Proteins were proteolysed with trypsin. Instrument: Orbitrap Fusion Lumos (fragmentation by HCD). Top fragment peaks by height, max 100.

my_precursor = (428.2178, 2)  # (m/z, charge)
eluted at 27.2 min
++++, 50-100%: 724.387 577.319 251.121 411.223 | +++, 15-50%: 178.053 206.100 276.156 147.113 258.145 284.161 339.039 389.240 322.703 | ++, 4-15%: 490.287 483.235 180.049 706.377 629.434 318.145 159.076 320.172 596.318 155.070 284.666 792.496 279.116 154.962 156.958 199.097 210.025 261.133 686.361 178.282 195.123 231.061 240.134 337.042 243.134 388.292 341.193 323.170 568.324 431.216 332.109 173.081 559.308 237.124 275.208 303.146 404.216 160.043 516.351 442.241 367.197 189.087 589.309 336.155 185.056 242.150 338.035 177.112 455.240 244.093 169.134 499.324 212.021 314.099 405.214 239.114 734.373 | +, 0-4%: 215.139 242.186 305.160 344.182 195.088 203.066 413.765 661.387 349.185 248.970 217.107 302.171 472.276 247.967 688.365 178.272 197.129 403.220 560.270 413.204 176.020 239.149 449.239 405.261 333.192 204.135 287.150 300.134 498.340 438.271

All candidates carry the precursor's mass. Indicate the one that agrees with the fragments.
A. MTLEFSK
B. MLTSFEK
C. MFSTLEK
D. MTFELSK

C, i.e. MFSTLEK. The number of matched b and y ions is 2 for A, 3 for B, 7 for C and 2 for D.

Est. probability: 0.99
Fragment assignments: 724.387 (y_6) | 577.319 (y_5) | 251.121 (a_2) | 276.156 (y_2) | 147.113 (y_1) | 258.145 (y_2-H2O) | 284.161 (int(STL-H2O)) | 389.240 (y_3) | 490.287 (y_4) | 706.377 (y_6-H2O) | 318.145 (int(FST-H2O)) | 279.116 (b_2) | 431.216 (int(STLE)) | 559.308 (y_5-H2O) | 336.155 (int(FST)) | 344.182 (int(TLE)) | 302.171 (int(STL)) | 472.276 (y_4-H2O) | 449.239 (int(FSTL))